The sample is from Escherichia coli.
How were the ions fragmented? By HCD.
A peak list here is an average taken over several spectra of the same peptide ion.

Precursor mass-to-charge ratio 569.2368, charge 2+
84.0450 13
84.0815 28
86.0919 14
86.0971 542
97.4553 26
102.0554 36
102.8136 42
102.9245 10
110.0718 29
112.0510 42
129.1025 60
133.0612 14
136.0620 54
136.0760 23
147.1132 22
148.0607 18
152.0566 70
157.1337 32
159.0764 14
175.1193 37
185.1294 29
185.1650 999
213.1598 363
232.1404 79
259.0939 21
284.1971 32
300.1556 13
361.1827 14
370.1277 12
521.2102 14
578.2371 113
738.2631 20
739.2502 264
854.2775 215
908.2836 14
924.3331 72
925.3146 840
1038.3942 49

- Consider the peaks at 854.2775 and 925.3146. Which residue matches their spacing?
  The residue mass of alanine (A) is 71.0371, which matches the gap of 71.0371.

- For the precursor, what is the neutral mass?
  The calculation (m/z − 1.00728) × 2 returns 1136.459 Da.

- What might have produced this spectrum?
  VIADC[Carboxymethyl]GC[Carbamidomethyl]EGR
Conf.: 0.99
Runners-up: n/a

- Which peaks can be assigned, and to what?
  175.1193 is y1; 232.1404 is y2; 361.1827 is y3; 521.2102 is y4; 578.2371 is y5; 739.2502 is y6; 370.1277 is y6²⁺; 854.2775 is y7; 925.3146 is y8; 1038.3942 is y9; 213.1598 is b2; 284.1971 is b3; 908.2836 is y8-NH3; 185.1650 is a2; 157.1337 is int. IA-CO; 185.1294 is int. IA; 300.1556 is int. IAD; 84.0450 is immonium E-H2O; 86.0971 is immonium L/I; 102.0554 is immonium E

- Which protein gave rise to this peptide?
  D-tagatose-1,6-bisphosphate aldolase subunit GatY (gatY, P0C8J6), residues 274 to 283.

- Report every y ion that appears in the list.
  y1, y2, y3, y4, y5, y6, y7, y8 and y9.

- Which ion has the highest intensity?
  m/z 185.1650 is labelled a2, which refers to the first 2 residues (VI), charge 1+, minus CO.